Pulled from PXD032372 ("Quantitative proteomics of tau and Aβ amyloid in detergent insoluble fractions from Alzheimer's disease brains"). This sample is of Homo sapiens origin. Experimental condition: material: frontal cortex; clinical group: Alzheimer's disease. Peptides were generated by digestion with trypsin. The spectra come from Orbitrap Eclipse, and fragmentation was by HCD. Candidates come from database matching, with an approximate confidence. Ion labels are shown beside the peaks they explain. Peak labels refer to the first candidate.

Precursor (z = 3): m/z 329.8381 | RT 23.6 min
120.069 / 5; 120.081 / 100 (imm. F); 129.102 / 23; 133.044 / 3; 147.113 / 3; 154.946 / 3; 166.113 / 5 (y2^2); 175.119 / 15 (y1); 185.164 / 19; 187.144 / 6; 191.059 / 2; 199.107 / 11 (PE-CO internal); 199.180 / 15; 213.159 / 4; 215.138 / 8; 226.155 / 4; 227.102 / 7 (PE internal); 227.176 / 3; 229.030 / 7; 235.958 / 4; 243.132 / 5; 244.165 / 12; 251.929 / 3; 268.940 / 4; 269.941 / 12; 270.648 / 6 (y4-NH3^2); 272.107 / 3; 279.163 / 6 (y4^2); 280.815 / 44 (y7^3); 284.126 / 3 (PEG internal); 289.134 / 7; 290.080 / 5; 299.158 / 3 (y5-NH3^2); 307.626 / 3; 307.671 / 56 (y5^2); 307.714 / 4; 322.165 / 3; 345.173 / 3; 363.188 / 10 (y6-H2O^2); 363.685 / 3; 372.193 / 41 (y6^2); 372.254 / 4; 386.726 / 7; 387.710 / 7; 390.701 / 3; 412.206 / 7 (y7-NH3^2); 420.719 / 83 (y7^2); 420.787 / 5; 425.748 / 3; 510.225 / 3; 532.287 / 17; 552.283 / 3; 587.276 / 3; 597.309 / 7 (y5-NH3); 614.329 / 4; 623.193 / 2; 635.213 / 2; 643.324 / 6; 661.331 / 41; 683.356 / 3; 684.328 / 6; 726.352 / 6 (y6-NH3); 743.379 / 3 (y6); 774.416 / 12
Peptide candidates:
- FPEGPERR, probability 0.99
Mods: none
Chemical formula: C43H66N14O13
Calculated mass: 986.4934 Da
Precursor mass error: -0.9 ppm
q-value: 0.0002
Protein match: Rho guanine nucleotide exchange factor 2 (ARHGEF2, Q92974)
Location: 767-774
Observed mass: 986.492 Da